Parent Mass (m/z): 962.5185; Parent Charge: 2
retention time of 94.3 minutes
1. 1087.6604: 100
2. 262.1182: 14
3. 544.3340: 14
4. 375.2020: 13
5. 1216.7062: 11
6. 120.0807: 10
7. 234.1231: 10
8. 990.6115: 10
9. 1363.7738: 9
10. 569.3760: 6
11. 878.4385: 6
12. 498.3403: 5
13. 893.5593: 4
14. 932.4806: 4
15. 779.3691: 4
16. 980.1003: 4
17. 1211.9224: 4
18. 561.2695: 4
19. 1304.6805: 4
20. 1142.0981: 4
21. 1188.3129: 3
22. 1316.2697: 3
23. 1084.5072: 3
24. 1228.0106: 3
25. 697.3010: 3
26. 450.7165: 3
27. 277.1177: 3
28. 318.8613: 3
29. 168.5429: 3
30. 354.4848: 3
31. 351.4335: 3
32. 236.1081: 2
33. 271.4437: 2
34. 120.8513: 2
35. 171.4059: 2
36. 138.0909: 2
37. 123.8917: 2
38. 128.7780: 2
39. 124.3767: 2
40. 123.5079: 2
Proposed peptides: {"NFLDAFEPPPQVAPLIR": "99%"}
Calculated monoisotopic mass: 1923.0254 Da
Mass error: -1.6 ppm
Backbone bonds with an ion: 9 of 16
Organism: Candidatus Thiodictyon
Peak labels: 1087.6604 y10+, 262.1182 b2+, 544.3340 y10++, 375.2020 b3+, 1216.7062 y11+, 120.0807 imm(F), 234.1231 a2+, 990.6115 y9+, 1363.7738 y12+, 569.3760 y5+, 498.3403 y4+, 893.5593 y8+, 561.2695 b5+, 277.1177 internal FE

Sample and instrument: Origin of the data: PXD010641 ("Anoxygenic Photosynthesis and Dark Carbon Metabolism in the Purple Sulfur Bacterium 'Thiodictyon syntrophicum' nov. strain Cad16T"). Source species: Candidatus Thiodictyon syntrophicum str. Cad16. Sample conditions: strain: Cad16T; genome: GCA_002813775.1; material: cells from in situ dialysis bag culture; medium: autotrophic Pfennig's medium II; setting: Lake Cadagno chemocline, in situ. Digested with trypsin. The measurements used Q Exactive as the mass spectrometer and HCD for fragmentation.